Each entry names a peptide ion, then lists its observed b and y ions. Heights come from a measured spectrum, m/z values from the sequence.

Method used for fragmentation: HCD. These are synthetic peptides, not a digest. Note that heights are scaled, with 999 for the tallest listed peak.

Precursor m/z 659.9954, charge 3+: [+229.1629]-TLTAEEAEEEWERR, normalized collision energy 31
166.1137 999 y2^2
175.1190 341 y1
323.6746 317 y4^2
331.2201 244 y2
388.1959 268 y5^2
444.3019 73 b2
452.7172 487 y6^2
460.2627 24 y3
517.2385 24 y7^2
545.3496 317 b3
552.7571 536 y8^2
616.3867 292 b4
617.2784 390 y9^2
646.3420 122 y4
681.7997 24 y10^2
717.3182 24 y11^2
745.4293 487 b5
767.8420 171 y12^2
824.3841 244 y13^2
874.4719 536 b6
902.4335 536 b13^2
904.4272 24 y6
945.5090 171 b7
1074.5516 219 b8
1203.5942 146 b9
1332.6368 195 b10
1647.7588 244 y13

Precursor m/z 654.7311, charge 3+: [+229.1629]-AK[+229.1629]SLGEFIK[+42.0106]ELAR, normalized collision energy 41
175.1190 999 y1
246.1561 140 y2
301.2073 230 b1
329.6978 10 y5^2
329.7362 180 b2^2
359.2401 529 y3
373.2523 340 b3^2
386.2398 20 y6^2
429.7943 170 b4^2
458.3050 140 b5^2
488.2827 130 y4
522.8263 639 b6^2
596.3605 549 b7^2
652.9026 250 b8^2
658.3882 160 y5
737.9553 120 b9^2
745.4973 20 b3
771.4723 90 y6
802.4766 100 b10^2
831.4930 40 y12^2
858.5813 20 b4
859.0187 10 b11^2
894.5372 50 b12^2
915.6028 20 b5
918.5407 130 y7
1044.6454 60 b6
1047.5834 30 y8
1104.6047 130 y9
1191.7137 40 b7
1217.6888 30 y10
1304.7208 20 y11

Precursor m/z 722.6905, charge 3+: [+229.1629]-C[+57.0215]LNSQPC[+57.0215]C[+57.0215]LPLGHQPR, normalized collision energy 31
272.1717 60 y2
390.2009 40 b1
400.2303 50 y3
402.7274 120 y7^2
503.2849 50 b2
594.3107 100 y5
617.3278 130 b3
667.8265 160 y11^2
704.3599 150 b4
707.3947 80 y6
804.4475 999 y7
832.4185 669 b5
917.5316 120 y8
1077.5623 150 y9
1089.5018 30 b7
1237.5929 60 y10
1249.5325 50 b8
1334.6456 280 y11
1362.6166 40 b9